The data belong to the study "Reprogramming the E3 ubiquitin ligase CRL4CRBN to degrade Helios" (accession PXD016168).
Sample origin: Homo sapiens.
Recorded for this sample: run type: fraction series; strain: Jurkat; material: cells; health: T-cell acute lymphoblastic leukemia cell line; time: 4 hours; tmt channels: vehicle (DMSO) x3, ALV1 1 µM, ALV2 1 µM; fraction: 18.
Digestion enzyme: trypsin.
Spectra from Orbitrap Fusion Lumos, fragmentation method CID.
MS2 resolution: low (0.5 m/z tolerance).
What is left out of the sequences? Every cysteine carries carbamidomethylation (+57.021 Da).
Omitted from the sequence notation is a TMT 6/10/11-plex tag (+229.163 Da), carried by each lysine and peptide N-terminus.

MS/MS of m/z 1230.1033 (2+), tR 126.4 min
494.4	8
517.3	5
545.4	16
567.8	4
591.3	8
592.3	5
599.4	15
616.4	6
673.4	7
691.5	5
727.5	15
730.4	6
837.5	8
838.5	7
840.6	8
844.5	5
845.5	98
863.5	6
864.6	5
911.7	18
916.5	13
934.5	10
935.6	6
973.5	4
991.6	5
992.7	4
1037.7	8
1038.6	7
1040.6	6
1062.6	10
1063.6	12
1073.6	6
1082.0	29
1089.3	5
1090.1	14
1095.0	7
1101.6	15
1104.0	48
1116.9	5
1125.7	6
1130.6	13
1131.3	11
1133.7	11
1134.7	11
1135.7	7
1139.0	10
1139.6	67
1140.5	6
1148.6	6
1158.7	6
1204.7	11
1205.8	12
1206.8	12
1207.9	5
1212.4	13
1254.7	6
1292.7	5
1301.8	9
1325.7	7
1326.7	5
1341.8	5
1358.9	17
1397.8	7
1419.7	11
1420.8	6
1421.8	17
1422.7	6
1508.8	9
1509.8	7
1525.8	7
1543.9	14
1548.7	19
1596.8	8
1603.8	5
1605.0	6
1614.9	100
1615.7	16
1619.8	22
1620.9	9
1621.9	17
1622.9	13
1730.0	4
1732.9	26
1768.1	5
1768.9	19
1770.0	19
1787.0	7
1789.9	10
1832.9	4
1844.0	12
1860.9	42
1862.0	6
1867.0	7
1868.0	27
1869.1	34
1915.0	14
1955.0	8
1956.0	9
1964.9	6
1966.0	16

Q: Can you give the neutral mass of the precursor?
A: 2458.192 Da, calculated as (m/z − 1.00728) × 2.

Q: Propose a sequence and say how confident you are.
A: EGEAGGDAGQGGGFEALGAPLDVR (99%)

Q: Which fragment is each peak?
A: 599.4 = y5 | 727.5 = y7 | 840.6 = y8 | 911.7 = y9 | 1040.6 = y10 | 1301.8 = y13 | 1358.9 = y14 | 1543.9 = y16 | 1614.9 = y17 | 1730.0 = y18 | 1787.0 = y19 | 1844.0 = y20 | 1915.0 = y21 | 545.4 = b3 | 616.4 = b4 | 673.4 = b5 | 730.4 = b6 | 845.5 = b7 | 916.5 = b8 | 973.5 = b9 | 1101.6 = b10 | 1158.7 = b11 | 1419.7 = b14 | 1548.7 = b15 | 1619.8 = b16 | 1732.9 = b17 | 1789.9 = b18 | 1860.9 = b19 | 1341.8 = y14-NH3 | 1768.9 = y19-H2O | 1254.7 = b13-H2O | 517.3 = a3 | 1073.6 = a10 | 1130.6 = a11 | 1832.9 = a19 | 1420.8 = b14 iso1 | 1615.7 = y17 iso1 | 1620.9 = b16 iso1 | 1862.0 = b19 iso1

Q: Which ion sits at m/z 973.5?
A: m/z 973.5 is b9: the first 9 residues (EGEAGGDAG), charge 1+.